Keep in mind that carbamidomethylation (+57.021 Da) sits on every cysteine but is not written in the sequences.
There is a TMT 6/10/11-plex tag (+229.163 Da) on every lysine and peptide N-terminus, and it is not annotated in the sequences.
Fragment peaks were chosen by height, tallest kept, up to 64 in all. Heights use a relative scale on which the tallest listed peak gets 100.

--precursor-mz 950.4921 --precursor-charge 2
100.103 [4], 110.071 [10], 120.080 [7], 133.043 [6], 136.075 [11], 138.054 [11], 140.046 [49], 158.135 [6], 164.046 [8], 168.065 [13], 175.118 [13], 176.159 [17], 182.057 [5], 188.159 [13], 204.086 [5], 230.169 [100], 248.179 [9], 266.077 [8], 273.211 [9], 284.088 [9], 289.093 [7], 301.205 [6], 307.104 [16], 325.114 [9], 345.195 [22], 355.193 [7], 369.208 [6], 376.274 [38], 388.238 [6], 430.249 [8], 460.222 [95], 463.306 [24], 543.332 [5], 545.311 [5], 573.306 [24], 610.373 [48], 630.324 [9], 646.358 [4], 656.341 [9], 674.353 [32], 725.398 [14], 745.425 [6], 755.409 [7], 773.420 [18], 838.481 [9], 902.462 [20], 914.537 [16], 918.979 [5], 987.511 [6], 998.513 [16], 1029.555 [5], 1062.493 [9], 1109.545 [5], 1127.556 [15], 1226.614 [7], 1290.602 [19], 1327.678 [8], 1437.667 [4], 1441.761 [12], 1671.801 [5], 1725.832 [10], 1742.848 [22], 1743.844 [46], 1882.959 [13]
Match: DDITVECLDFSK
How sure: 99%
Modifications: only the fixed ones; Molecular formula: C77[13C]8H136N16[15N]2O28S; Mass error: -0.3 ppm; Intensity explained: 58%; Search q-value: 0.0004; Protein match: Serine/threonine-protein phosphatase 2A 55 kDa regulatory subunit B (NEMVEDRAFT_v1g192352, A7SQ97)
Marked peaks:
| m/z | ion |
|---|---|
| 120.080 | F immonium |
| 133.043 | C(cam) immonium |
| 230.169 | whole tag |
| 345.195 | b(1) |
| 376.274 | y(1) |
| 460.222 | b(2) |
| 463.306 | y(2) |
| 545.311 | a(3) |
| 573.306 | b(3) |
| 610.373 | y(3) |
| 646.358 | a(4) |
| 656.341 | b(4)-H2O |
| 674.353 | b(4) |
| 725.398 | y(4) |
| 745.425 | a(5) |
| 755.409 | b(5)-H2O |
| 773.420 | b(5) |
| 838.481 | y(5) |
| 902.462 | b(6) |
| 998.513 | y(6) |
| 1062.493 | b(7) |
| 1109.545 | y(7)-H2O |
| 1127.556 | y(7) |
| 1226.614 | y(8) |
| 1290.602 | b(9) |
| 1327.678 | y(9) |
| 1437.667 | b(10) |

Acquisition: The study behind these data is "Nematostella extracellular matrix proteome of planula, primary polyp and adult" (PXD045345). The sample analysed here came from Nematostella vectensis. Experimental condition: material: decellularized mesoglea (extracellular matrix). Cleaved with trypsin. Acquired on Q Exactive.